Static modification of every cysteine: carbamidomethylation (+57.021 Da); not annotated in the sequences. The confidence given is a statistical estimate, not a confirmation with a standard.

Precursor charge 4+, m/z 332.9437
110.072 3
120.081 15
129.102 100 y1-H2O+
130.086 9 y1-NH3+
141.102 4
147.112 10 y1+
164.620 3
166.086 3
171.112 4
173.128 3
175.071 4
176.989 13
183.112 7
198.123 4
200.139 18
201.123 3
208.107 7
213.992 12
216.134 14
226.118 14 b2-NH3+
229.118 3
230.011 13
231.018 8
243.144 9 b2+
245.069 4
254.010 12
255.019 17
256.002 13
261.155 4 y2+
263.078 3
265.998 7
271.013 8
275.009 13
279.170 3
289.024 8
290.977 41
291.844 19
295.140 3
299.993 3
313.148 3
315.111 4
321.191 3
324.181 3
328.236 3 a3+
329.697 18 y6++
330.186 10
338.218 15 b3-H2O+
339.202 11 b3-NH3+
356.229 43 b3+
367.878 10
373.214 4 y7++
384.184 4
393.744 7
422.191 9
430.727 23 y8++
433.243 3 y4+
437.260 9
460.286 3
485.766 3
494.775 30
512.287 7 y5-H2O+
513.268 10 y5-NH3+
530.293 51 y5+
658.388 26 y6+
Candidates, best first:
  KNILDSKPTANK (confidence 0.99)
PTMs: none | Backbone bonds with an ion: 9 of 11 | Source protein: Coronin-1C (CORO1C, Q9ULV4) | Position in protein: 407-418 | Taxon: Homo sapiens | Residues the ladder does not order: K1-N2, T9-A10

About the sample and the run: This sample is of Homo sapiens origin. Cleaved with trypsin. Fragmentation technique: HCD.